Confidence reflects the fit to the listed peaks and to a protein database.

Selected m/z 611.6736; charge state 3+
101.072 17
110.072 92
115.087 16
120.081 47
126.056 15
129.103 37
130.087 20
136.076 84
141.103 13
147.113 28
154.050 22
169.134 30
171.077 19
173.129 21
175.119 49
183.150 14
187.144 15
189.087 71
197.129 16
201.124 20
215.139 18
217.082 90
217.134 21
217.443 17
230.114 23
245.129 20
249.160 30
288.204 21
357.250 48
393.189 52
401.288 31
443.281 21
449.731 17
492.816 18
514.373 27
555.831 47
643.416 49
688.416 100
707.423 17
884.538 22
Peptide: SELTQVQGHLVHFPLK (possible, 60%)
Assignments: 101.072 Q immonium, 110.072 H immonium, 120.081 F immonium, 129.103 y(1)-H2O, 130.087 y(1)-NH3, 147.113 y(1), 189.087 a(2), 217.082 b(2), 357.250 y(3)

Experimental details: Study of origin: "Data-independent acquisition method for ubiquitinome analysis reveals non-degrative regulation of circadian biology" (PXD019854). Species of origin: Homo sapiens. The sample: strain: U2OS; material: cells; treatment: MG132 (proteasome inhibitor); dose: 10 µM; time: 4 h; medium: DMEM with 10% fetal bovine serum; extract: diGly (K-ε-GG) antibody enrichment; fraction: pool P1. The protein sample was treated with trypsin for digestion. The fragmentation method was HCD, and the measurements were made on Q Exactive.